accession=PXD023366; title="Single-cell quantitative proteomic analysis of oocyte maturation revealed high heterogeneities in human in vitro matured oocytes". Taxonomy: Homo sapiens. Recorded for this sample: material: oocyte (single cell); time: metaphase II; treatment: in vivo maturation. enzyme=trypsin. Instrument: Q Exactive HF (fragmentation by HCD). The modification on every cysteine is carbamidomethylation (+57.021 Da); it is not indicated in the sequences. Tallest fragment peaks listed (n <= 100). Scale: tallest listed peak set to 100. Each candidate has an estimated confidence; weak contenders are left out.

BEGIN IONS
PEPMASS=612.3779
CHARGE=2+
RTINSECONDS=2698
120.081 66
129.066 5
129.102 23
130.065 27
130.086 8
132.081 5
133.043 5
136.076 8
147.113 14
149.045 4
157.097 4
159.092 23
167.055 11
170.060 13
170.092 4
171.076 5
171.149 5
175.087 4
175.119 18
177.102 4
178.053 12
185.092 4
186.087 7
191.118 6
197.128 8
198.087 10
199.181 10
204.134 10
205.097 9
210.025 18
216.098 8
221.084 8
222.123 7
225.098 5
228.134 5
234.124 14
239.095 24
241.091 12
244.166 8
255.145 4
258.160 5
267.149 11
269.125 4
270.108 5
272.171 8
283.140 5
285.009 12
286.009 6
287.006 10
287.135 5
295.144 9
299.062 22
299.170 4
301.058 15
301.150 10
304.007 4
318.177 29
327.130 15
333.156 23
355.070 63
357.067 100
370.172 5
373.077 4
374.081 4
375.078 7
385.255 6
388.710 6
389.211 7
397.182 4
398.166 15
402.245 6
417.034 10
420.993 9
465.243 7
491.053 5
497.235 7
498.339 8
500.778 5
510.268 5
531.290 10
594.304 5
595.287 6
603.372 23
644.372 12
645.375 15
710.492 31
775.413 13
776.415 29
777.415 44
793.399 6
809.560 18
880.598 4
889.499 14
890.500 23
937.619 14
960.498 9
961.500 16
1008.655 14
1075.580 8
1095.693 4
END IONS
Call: QSAGAVVIILPR
Assignment confidence: confident, 99%
Not ruled out: none close
Elemental formula: C55H98N16O15
Precursor error: +1.2 ppm
Bond coverage: 10 of 11
Residues the ladder does not order: V7-I8
Peak assignments: 710.492 y6; 603.372 precursor-H2O++; 175.119 y1; 809.560 y7; 327.130 b4-NH3; 398.166 b5-NH3; 1008.655 y10; 937.619 y9; 198.087 b2-H2O; 216.098 b2; 272.171 y2; 498.339 y4; 497.235 b6-NH3; 385.255 y3; 270.108 b3-NH3; 287.135 b3; 269.125 b3-H2O; 255.145 y2-NH3; 397.182 b5-H2O; 1095.693 y11; 880.598 y8